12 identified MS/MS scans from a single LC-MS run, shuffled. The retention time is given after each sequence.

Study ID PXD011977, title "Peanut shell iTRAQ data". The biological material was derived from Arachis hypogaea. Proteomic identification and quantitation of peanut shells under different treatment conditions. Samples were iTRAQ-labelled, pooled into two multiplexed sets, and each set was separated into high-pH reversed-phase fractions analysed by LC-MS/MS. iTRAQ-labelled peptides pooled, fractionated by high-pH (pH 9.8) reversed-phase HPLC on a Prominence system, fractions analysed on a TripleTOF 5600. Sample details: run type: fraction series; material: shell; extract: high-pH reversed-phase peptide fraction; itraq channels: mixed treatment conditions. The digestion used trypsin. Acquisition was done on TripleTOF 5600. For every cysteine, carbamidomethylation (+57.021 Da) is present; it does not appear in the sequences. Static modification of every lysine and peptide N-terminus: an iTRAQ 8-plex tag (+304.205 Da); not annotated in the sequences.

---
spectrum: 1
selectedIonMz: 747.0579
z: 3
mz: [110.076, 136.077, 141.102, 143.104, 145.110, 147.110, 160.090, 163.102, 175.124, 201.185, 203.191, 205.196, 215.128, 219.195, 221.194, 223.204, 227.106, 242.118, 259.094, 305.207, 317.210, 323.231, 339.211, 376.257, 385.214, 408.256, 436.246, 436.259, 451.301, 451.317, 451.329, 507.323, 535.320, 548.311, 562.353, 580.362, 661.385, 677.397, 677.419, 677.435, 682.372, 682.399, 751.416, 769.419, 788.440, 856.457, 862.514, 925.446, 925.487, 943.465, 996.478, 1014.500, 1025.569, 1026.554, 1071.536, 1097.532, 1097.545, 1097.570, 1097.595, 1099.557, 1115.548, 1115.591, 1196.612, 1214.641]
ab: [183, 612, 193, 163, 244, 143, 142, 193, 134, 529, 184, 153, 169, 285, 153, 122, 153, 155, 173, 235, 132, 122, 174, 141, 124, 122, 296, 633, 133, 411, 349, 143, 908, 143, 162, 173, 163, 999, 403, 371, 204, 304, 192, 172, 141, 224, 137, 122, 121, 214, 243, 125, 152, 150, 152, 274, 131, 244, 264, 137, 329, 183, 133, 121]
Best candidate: MVFSSSATVYGQPEK (prob. 99%)
Marked peaks: 535.320: b_2; 436.259: b_1; 136.077: immonium Y; 451.317: y_1; 677.419: y_3; 682.399: b_3; 1097.570: b_8-H2O; 856.457: b_5; 751.416: b_4-H2O; 1115.591: b_8; 339.211: y_3²⁺; 580.362: y_2; 769.419: b_4; 562.353: y_2-H2O; 1025.569: y_6; 507.323: a_2; 788.440: y_4-NH3; 1196.612: b_9-H2O; 408.256: a_1; 925.487: b_6-H2O; 1214.641: b_9
Eluted at 23.1 min

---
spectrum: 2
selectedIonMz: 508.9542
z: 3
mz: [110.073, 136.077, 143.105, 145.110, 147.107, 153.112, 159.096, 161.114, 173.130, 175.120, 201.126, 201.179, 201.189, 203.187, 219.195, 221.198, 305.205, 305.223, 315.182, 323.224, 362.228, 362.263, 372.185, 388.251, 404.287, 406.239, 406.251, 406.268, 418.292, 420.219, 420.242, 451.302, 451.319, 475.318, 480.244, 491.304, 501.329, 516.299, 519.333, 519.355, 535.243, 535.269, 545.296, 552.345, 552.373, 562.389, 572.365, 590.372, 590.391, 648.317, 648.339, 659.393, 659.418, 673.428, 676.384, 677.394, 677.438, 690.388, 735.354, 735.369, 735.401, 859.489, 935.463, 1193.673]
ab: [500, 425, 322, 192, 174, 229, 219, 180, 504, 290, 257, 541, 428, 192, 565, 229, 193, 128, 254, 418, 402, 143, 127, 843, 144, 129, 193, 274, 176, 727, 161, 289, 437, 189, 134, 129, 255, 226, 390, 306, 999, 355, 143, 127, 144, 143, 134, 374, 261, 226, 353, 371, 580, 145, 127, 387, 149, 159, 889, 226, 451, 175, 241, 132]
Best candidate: TLASISLDSSAR (prob. 99%)
Marked peaks: 535.243: y_5; 420.219: y_4; 590.372: b_3; 659.393: b_4-H2O; 648.339: y_6; 519.355: b_2; 175.120: y_1; 501.329: b_2-H2O; 315.182: y_3-H2O; 935.463: y_9; 735.369: y_7; 562.389: a_3; 572.365: b_3-H2O
Eluted at 21.3 min

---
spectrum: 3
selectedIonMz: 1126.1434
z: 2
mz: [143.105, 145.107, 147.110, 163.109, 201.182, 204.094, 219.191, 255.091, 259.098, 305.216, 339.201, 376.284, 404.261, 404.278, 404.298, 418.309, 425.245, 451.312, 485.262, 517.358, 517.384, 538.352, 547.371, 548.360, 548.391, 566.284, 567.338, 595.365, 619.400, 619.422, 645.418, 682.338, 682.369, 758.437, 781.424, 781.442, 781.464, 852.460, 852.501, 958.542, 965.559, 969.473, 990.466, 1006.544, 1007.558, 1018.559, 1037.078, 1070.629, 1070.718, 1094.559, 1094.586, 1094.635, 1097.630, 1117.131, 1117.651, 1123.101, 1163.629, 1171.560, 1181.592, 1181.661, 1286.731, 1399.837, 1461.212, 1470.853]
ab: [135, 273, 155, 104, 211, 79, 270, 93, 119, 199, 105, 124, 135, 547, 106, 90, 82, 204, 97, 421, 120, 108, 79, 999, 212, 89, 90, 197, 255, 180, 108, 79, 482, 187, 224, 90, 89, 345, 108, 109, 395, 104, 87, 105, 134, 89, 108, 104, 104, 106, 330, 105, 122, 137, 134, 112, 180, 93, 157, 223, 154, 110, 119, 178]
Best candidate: VYDVAIESPLQLAPK (prob. 99%)
Marked peaks: 548.360: y_2; 404.278: b_1; 682.369: b_3; 965.559: b_6; 852.460: b_5; 1094.586: b_7; 619.400: y_3; 451.312: y_1; 1163.629: b_8-H2O; 1470.853: y_11; 1286.731: y_9; 1117.131: p-H2O²⁺; 1117.651: p-NH3²⁺; 376.284: a_1; 1399.837: y_10; 339.201: internal PLQ; 781.442: b_4; 567.338: b_2
Eluted at 41.1 min

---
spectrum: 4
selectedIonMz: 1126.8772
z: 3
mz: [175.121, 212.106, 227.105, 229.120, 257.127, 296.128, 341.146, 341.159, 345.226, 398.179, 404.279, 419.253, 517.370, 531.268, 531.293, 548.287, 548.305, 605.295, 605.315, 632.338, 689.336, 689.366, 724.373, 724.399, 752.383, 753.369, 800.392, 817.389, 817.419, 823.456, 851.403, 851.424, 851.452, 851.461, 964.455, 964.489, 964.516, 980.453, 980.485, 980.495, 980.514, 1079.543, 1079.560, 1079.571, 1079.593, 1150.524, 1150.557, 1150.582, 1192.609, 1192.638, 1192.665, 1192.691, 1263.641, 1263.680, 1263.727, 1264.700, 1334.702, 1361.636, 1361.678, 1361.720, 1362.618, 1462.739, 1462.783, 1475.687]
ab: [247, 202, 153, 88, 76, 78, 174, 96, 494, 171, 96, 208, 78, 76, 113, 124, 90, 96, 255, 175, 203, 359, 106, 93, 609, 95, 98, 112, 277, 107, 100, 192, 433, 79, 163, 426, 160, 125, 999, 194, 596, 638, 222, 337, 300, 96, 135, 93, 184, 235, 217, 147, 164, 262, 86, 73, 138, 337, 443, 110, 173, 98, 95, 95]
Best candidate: NEGFVEVLAAQQSPENPNWFQGTADAVR (prob. 99%)
Marked peaks: 752.383: b_4; 345.226: y_3; 1361.678: y_12; 964.489: y_9; 689.366: y_7; 1079.571: b_7; 817.419: y_8; 1263.680: b_9; 605.315: b_3; 175.121: y_1; 1192.665: b_8; 419.253: b_1; 212.106: internal NP; 980.495: b_6; 632.338: y_6; 341.146: internal PEN; 227.105: internal PE; 1334.702: b_10; 1150.557: y_10; 531.293: y_5; 851.403: y_15²⁺; 800.392: y_8-NH3; 1462.783: b_11; 1475.687: y_13; 724.399: a_4; 548.305: b_2; 229.120: internal VE; 851.461: b_5; 531.268: b_2-NH3; 257.127: internal QQ
Eluted at 47.0 min

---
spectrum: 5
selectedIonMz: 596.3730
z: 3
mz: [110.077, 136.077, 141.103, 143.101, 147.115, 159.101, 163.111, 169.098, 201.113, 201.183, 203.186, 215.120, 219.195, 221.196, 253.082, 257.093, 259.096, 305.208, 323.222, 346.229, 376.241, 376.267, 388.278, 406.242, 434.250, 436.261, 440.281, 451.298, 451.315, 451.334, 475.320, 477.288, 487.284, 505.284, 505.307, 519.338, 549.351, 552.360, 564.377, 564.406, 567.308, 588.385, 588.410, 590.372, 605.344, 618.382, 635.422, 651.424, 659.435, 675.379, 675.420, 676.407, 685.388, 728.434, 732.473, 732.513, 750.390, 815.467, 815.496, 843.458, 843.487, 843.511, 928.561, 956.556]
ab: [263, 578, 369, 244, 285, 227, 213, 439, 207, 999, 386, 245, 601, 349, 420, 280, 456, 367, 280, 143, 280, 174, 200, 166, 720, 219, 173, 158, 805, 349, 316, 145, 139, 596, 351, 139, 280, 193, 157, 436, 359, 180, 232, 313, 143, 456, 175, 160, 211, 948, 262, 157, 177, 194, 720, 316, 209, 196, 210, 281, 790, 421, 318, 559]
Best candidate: EAIGPALVPALK (prob. 99%)
Marked peaks: 451.315: y_1; 843.487: b_6; 434.250: b_1; 732.473: y_4; 505.284: b_2; 956.556: b_7; 618.382: b_3; 564.406: y_2; 305.208: cleaved tag; 590.372: p-H2O³⁺; 477.288: a_2; 487.284: b_2-H2O
Eluted at 29.1 min

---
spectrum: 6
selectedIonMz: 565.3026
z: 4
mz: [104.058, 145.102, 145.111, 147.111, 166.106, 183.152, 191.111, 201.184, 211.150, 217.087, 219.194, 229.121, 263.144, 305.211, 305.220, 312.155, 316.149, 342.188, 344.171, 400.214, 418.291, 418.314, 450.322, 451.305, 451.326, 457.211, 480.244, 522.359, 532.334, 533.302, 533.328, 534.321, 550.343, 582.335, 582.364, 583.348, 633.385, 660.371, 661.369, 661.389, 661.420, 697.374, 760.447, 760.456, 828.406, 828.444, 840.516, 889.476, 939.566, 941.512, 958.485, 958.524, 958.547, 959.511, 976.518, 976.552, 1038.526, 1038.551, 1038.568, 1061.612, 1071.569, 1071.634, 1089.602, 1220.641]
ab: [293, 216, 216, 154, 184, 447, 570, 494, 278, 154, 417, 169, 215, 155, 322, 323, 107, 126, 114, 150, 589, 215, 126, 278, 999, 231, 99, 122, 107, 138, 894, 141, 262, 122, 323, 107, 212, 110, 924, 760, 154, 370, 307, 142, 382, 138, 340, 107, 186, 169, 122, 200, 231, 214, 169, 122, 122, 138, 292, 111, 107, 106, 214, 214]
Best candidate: IDQVESLMPIMDMK (prob. 99%)
Marked peaks: 451.326: y_1; 533.328: b_2; 661.389: b_3; 418.291: b_1; 828.406: y_4; 697.374: y_3; 582.364: y_2; 760.447: b_4; 1038.568: y_6; 457.211: internal PIMD; 959.511: b_6-NH3; 1089.602: b_7; 1220.641: b_8; 633.385: a_3; 958.524: b_6-H2O; 941.512: y_5; 976.518: b_6; 305.211: cleaved tag; 400.214: y_11⁴⁺; 1061.612: a_7; 316.149: internal VES; 889.476: b_5
Eluted at 52.9 min

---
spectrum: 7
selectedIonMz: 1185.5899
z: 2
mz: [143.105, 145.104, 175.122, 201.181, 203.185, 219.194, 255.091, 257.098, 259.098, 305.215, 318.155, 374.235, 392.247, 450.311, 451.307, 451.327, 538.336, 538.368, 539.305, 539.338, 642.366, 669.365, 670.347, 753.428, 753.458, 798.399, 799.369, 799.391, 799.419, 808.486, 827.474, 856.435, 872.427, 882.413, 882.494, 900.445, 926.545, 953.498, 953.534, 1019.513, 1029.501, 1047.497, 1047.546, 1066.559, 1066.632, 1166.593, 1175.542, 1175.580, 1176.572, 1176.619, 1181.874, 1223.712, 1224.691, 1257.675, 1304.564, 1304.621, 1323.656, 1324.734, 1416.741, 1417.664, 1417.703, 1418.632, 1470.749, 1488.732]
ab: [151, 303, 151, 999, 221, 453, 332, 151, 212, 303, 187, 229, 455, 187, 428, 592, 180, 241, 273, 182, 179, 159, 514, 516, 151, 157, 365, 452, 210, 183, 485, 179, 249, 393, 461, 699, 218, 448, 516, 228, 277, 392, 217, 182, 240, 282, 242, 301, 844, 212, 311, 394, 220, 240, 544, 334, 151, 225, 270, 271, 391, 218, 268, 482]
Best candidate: SFMETFQEIAESQSK (prob. 99%)
Marked peaks: 900.445: b_5; 451.327: y_1; 753.428: y_4; 953.534: y_6; 670.347: b_3; 1488.732: b_10; 882.494: y_5; 392.247: b_1; 799.391: b_4; 1047.497: b_6; 1417.703: b_9; 1304.621: b_8; 305.215: cleaved tag; 1175.580: b_7; 1029.501: b_6-H2O; 539.305: b_2; 1470.749: y_10; 1019.513: a_6; 1176.619: p-H2O²⁺; 642.366: a_3
Eluted at 46.0 min

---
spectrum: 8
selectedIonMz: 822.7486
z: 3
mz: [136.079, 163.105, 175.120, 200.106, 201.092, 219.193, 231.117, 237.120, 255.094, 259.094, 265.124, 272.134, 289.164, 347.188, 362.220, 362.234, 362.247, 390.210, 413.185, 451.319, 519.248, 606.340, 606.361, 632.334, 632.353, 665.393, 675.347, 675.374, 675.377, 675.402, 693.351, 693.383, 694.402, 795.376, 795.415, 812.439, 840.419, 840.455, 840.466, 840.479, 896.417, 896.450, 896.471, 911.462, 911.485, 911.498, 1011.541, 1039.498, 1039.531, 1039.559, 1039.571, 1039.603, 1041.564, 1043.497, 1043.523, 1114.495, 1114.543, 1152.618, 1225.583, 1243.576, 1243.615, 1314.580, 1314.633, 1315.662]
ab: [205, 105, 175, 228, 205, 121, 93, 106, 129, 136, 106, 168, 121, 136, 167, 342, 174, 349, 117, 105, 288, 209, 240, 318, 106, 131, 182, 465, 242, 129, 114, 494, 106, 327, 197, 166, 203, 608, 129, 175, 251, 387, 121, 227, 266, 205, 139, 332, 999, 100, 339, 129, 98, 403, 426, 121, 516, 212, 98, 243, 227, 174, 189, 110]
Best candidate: GPFSFAQLAEAFTYLETNR (prob. 99%)
Marked peaks: 840.455: b_5; 1114.543: y_9; 693.383: b_4; 1043.523: y_8; 896.450: y_7; 390.210: y_3; 362.234: b_1; 632.334: y_5; 519.248: y_4; 1243.576: y_10; 675.377: b_4-H2O; 606.361: b_3; 1152.618: b_8; 911.498: b_6; 795.415: y_6; 1314.633: y_11; 175.120: y_1; 272.134: y_2-NH3; 665.393: a_4; 289.164: y_2; 1039.559: b_7; 1225.583: y_10-H2O
Eluted at 61.3 min

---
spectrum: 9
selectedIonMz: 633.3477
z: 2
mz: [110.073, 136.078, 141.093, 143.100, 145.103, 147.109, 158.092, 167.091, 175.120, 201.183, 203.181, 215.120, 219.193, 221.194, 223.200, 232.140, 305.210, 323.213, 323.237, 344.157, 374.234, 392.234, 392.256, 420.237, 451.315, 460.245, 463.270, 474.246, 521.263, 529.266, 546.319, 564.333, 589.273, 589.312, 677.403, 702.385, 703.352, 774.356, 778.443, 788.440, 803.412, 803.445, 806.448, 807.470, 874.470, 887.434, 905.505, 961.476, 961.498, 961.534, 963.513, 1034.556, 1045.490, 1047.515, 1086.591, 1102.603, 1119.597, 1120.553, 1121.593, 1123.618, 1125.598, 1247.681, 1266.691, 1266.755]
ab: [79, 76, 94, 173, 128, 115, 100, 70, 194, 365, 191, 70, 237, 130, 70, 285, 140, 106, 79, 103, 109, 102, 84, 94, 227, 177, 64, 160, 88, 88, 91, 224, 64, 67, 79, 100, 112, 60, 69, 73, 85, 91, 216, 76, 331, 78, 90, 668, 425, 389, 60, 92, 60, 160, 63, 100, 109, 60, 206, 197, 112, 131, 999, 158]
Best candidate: SATIEVEGR (prob. 99%)
Marked peaks: 874.470: y_8; 232.140: y_2; 564.333: b_3; 806.448: b_5; 175.120: y_1; 460.245: y_4; 305.210: cleaved tag; 344.157: y_3-NH3; 392.234: b_1; 158.092: y_1-NH3; 702.385: y_6; 1034.556: b_7; 546.319: b_3-H2O; 905.505: b_6; 803.412: y_7; 677.403: b_4; 788.440: b_5-H2O; 463.270: b_2
Eluted at 7.7 min

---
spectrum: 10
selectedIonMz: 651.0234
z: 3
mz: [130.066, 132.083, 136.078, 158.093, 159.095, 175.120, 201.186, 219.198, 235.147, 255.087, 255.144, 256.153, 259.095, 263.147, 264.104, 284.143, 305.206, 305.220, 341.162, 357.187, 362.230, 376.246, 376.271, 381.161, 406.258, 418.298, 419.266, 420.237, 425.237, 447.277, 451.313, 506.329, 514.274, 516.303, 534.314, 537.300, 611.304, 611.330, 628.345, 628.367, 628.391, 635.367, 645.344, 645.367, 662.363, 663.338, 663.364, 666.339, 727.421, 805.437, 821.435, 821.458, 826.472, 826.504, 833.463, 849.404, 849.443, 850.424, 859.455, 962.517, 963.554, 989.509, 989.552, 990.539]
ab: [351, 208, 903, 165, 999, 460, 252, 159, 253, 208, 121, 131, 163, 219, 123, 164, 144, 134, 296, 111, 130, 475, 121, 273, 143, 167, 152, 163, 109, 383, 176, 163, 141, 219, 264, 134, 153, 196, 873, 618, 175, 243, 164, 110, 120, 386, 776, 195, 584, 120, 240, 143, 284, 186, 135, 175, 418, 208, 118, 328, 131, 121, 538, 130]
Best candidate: AASEWLYVVPWGLR (prob. 99%)
Marked peaks: 136.078: immonium Y; 663.364: b_4; 628.367: y_5; 727.421: y_6; 989.552: y_8; 376.246: b_1; 175.120: y_1; 849.443: b_5; 962.517: b_6; 341.162: internal PWG; 534.314: b_3; 635.367: a_4; 516.303: b_3-H2O; 611.330: y_5-NH3; 826.504: y_7; 158.093: y_1-NH3; 645.344: p-NH3³⁺; 506.329: a_3; 514.274: y_4-NH3
Eluted at 55.5 min

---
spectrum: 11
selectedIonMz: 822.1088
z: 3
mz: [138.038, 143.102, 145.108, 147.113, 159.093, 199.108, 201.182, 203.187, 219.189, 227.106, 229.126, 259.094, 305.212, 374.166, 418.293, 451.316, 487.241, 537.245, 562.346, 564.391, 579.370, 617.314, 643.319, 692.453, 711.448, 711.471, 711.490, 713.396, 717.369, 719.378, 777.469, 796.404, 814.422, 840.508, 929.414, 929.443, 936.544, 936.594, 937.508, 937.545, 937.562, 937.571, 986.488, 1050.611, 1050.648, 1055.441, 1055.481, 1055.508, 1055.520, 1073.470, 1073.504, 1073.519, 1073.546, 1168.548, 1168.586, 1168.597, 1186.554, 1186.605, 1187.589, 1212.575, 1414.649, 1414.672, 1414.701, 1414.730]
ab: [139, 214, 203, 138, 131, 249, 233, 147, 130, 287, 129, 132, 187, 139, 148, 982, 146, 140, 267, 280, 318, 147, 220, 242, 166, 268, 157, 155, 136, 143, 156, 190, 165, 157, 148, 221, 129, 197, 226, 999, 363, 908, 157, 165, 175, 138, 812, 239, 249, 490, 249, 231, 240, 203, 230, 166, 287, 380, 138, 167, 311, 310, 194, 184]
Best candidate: SSSFTDGSLVEIPEFLK (prob. 99%)
Marked peaks: 451.316: y_1; 1055.481: b_8-H2O; 1186.605: b_9; 937.562: y_5; 564.391: y_2; 711.471: y_3; 1073.504: b_8; 1168.586: b_9-H2O; 929.443: b_6; 1414.701: b_11; 796.404: b_5-H2O; 305.212: cleaved tag; 1050.648: y_6; 814.422: b_5; 986.488: b_7; 840.508: y_4
Eluted at 48.5 min

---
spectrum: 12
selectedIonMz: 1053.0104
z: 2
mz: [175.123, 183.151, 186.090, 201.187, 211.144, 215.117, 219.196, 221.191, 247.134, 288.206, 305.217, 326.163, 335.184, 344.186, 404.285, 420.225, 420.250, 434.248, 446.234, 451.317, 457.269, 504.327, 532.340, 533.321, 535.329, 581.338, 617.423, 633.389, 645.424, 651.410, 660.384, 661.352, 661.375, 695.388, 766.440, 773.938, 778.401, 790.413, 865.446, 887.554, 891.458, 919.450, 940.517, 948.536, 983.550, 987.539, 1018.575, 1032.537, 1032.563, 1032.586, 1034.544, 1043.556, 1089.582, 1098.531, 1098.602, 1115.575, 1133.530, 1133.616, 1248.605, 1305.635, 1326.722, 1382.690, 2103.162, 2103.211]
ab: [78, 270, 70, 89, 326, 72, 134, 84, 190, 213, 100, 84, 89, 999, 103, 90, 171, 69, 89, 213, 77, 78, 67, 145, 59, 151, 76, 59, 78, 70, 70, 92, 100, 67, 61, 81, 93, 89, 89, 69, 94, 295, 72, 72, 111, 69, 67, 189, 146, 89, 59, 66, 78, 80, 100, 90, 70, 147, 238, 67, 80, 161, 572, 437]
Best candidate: DLQEEITDGDVEIPLD (prob. 99%)
Marked peaks: 344.186: y_3; 919.450: b_5; 1248.605: b_8; 1133.616: b_7; 1032.563: b_6; 533.321: b_2; 661.375: b_3; 1115.575: b_7-H2O; 790.413: b_4; 326.163: y_3-H2O; 457.269: y_4; 1305.635: b_9; 633.389: a_3
Eluted at 39.4 min